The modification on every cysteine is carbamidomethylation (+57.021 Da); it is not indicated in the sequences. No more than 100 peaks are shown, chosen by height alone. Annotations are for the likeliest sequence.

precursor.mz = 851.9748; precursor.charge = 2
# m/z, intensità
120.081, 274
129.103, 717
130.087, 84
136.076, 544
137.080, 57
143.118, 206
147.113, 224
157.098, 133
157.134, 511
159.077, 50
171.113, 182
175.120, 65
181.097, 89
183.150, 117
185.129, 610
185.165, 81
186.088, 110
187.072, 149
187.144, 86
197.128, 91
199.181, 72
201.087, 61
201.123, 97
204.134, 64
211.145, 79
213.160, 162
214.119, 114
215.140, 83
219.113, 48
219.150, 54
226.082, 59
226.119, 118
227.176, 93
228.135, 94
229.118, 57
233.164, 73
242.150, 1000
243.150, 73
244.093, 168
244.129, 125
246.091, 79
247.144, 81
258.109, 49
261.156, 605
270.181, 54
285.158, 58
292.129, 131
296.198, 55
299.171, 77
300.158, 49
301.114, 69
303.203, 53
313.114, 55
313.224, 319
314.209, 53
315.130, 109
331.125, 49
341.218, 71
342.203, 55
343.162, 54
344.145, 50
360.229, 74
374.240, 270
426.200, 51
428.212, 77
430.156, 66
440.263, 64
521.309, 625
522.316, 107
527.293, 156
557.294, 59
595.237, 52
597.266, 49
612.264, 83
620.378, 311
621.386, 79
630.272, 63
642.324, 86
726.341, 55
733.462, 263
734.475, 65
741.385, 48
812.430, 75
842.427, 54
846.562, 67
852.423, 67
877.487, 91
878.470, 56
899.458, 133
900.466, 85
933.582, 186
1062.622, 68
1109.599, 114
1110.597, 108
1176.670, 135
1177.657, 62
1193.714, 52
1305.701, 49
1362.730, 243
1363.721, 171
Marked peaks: 147.113 y1, 261.156 y2, 374.240 y3, 521.309 y4, 620.378 y5, 733.462 y6, 933.582 y8, 1062.622 y9, 1176.670 y10, 1305.701 y11, 1362.730 y12, 185.129 b2, 242.150 b3, 341.218 b4, 129.103 y1-H2O, 130.087 y1-NH3, 244.129 y2-NH3, 157.134 a2, 313.224 a4, 143.118 int. LG-CO, 157.098 int. GV, 159.077 int. GE-CO, 171.113 int. LG, 185.165 int. IV-CO, 187.072 int. GE, 199.181 int. II-CO, 201.123 int. SI, 213.160 int. IV, 214.119 int. GVG, 219.150 int. VF-CO, 226.082 int. EN-H2O, 227.176 int. II, 228.135 int. LN, 244.093 int. EN, 247.144 int. VF, 270.181 int. LGV, 296.198 int. SII-H2O, 301.114 int. GEN, 313.114 int. NES-H2O, 314.209 int. SII, 331.125 int. NES, 343.162 int. GVGE, 360.229 int. IVF, 430.156 int. GENE, 120.081 Imm-F, 522.316 y4 iso1, 621.386 y5 iso1
Rank 1: ALGVGENESIIVFLNK
Confidence in the match: 99%
Modified residues: none
Chemical formula: C77H127N19O24
Precursor mass error: +2.9 ppm
Source protein: Uncharacterized protein R05D3.9 (R05D3.9/R05D3.10, P34542)
Organism: Caenorhabditis elegans
Precursor neutral mass: 1701.935 Da

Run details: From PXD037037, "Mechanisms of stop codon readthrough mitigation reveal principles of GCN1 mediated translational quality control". Species in the dataset: Caenorhabditis elegans and Homo sapiens. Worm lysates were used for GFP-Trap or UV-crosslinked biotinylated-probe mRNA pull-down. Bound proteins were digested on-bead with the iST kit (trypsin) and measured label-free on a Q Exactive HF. Enzyme: trypsin. MS2 spectra: HCD, acquired on Q Exactive HF.